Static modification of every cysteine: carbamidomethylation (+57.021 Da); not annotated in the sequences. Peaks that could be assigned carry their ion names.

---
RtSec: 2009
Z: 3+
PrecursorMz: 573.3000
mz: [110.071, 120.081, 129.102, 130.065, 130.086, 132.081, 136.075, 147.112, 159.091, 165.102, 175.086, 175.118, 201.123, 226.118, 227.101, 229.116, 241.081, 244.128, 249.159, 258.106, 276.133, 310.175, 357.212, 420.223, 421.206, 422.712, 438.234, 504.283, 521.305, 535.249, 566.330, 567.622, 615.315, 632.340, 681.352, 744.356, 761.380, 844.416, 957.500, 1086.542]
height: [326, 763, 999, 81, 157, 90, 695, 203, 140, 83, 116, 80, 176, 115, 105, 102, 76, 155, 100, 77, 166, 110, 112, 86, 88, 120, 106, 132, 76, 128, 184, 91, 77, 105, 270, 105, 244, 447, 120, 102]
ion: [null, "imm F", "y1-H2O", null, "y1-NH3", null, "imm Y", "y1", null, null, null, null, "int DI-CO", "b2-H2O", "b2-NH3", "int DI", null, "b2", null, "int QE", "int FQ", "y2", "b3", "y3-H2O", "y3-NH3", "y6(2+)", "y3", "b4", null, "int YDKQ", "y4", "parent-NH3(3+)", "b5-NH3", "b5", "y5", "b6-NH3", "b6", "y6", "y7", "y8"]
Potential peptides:
#1 KDIFQEIYDKQYK	almost certain
Modifications: none
Elemental formula: C80H120N18O24
Share of listed intensity explained: 84%
Source protein: Isocitrate dehydrogenase [NADP] cytoplasmic (IDH1, O75874)
Species: Homo sapiens
Residues the ladder does not order: K1-D2

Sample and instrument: The sample material stems from Homo sapiens. Experimental condition: material: urine; clinical group: healthy; extract: protein fraction (ultrafiltration retentate, digested); fraction: fraction 7-9; method: LC-MS/MS, Q Exactive. MS2 fragmentation method: HCD.